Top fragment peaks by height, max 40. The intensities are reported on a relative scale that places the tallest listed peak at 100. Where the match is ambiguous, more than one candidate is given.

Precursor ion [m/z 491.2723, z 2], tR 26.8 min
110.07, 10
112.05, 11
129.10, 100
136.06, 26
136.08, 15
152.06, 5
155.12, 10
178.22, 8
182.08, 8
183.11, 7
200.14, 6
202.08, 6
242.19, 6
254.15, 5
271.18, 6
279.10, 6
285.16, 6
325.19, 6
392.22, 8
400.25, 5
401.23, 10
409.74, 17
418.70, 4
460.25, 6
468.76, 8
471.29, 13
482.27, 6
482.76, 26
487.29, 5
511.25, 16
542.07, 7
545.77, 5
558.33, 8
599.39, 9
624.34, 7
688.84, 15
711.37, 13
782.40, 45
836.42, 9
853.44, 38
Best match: KAASLKSNY (99%)
Mods: none
Molecular formula: C43H72N12O14
Calculated monoisotopic mass: 980.5291 Da
Cleavages seen: 7 of 8
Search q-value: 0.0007
Organism: Homo sapiens
Order not fixed by the main ion series: S7-N8
Identified fragments:
m/z 136.08: immonium Y
m/z 182.08: y(1)
m/z 183.11: b(2)-NH3
m/z 200.14: b(2)
m/z 202.08: SN internal
m/z 242.19: LK internal
m/z 254.15: b(3)-NH3
m/z 271.18: b(3)
m/z 279.10: y(2)-NH3
m/z 392.22: b(8)-NH3^2
m/z 400.25: ASLK internal
m/z 471.29: b(5)
m/z 482.27: parent-H2O^2
m/z 482.76: parent-NH3^2
m/z 511.25: y(4)
m/z 599.39: b(6)
m/z 624.34: y(5)
m/z 711.37: y(6)
m/z 782.40: y(7)
m/z 836.42: y(8)-NH3
m/z 853.44: y(8)

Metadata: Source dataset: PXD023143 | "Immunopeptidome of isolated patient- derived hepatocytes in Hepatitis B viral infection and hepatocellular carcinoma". The sample comes from Homo sapiens. Conditions of this sample: extract: HLA-I bound peptides (immunoprecipitation). The peptides were not produced by a protease digestion step. MS2 spectra: HCD, acquired on Orbitrap Fusion Lumos.